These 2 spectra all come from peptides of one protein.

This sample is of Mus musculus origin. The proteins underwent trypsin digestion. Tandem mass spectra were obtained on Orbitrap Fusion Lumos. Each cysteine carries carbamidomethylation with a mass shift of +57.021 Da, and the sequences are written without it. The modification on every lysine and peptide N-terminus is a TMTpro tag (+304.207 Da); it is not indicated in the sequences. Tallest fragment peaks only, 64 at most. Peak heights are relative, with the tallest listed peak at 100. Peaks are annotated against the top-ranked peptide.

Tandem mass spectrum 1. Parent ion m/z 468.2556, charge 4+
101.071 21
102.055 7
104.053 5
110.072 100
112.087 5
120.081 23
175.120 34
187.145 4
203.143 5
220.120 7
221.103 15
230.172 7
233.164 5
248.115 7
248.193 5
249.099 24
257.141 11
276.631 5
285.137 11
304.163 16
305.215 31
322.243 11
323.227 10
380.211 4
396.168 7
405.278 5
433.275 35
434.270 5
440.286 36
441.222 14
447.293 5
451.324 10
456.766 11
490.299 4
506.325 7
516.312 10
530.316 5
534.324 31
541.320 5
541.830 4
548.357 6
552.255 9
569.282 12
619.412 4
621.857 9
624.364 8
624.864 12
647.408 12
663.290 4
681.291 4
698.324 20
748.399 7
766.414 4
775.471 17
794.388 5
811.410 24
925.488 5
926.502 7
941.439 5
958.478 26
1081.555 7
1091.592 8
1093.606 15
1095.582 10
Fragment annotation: 175.120 is y1 | 304.163 is y2 | 441.222 is y3 | 569.282 is y4 | 698.324 is y5 | 811.410 is y6 | 958.478 is y7 | 433.275 is b1 | 534.324 is b2 | 647.408 is b3 | 775.471 is b4 | 456.766 is b5++ | 552.255 is y4-NH3 | 276.631 is y4-NH3++ | 794.388 is y6-NH3 | 516.312 is b2-H2O | 405.278 is a1 | 506.325 is a2 | 619.412 is a3 | 257.141 is int(HF-CO) | 285.137 is int(HF) | 101.071 is imm. Q | 102.055 is imm. E | 110.072 is imm. H | 112.087 is imm. R-NH3 | 120.081 is imm. F | 305.215 is tag ion
First choice: QTLQHFLEQHER (confidence 0.99)

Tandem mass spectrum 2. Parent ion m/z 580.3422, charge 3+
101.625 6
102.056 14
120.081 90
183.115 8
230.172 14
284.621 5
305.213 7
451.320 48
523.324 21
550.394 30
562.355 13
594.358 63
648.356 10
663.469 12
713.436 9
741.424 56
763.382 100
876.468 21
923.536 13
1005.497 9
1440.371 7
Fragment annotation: 451.320 is y1 | 550.394 is y2 | 663.469 is y3 | 648.356 is b3 | 763.382 is b4 | 876.468 is b5 | 1005.497 is b6 | 102.056 is imm. E | 305.213 is tag ion
First choice: DLDDLEALVK (confidence 0.99)

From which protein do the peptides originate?
Pre-mRNA-processing factor 40 homolog B (Prpf40b, Q80W14).

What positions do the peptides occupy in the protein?
DLDDLEALVK (166-175), QTLQHFLEQHER (348-359).

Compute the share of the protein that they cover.
22 of its 870 residues (3%).